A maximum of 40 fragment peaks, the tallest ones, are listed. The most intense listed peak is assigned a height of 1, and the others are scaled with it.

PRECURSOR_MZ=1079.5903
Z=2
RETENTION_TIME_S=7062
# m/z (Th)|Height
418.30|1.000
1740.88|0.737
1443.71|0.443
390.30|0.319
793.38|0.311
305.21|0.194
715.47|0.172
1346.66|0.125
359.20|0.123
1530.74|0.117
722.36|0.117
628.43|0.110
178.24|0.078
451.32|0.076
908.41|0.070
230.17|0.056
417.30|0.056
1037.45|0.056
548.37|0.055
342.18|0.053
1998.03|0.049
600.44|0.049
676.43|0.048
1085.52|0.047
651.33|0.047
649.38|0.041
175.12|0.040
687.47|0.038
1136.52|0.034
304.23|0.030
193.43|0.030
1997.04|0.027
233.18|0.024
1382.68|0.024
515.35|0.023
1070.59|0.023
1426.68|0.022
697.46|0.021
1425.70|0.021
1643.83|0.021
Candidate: (tmtpro)-LPLSPPLVEDSAFEPSR
Probability: 0.99
Mods: a TMTpro tag on the N-terminus
Calculated monoisotopic mass: 2157.1642 Da
Error: +0.8 ppm
Bond coverage: 11 of 16
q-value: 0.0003
Protein match: Molybdopterin synthase catalytic subunit (MOCS2, O96007)
Location: 17-33
Neutral mass: 2157.166 Da
Fragment matches:
m/z 418.30: b1
m/z 1740.88: y16
m/z 1443.71: y13
m/z 390.30: a1
m/z 793.38: y7
m/z 305.21: whole tag
m/z 715.47: b4
m/z 1346.66: y12
m/z 359.20: y3
m/z 1530.74: y14
m/z 722.36: y13^2
m/z 628.43: b3
m/z 908.41: y8
m/z 1037.45: y9
m/z 342.18: y3-NH3
m/z 600.44: a3
m/z 651.33: internal-PPLVED
m/z 175.12: y1
m/z 687.47: a4
m/z 1136.52: y10
m/z 515.35: b2
m/z 1070.59: precursor-H2O^2
m/z 1426.68: y13-NH3
m/z 697.46: b4-H2O
m/z 1425.70: y13-H2O
m/z 1643.83: y15

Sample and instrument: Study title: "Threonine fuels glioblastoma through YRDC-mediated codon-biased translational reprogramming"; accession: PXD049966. Organism(s): Homo sapiens. Experimental condition: strain: GSC456; material: glioblastoma stem cells; health: glioblastoma; fraction: 04. Cleavage enzyme: trypsin. Fragmentation was carried out by HCD, with Orbitrap Fusion Lumos as the instrument.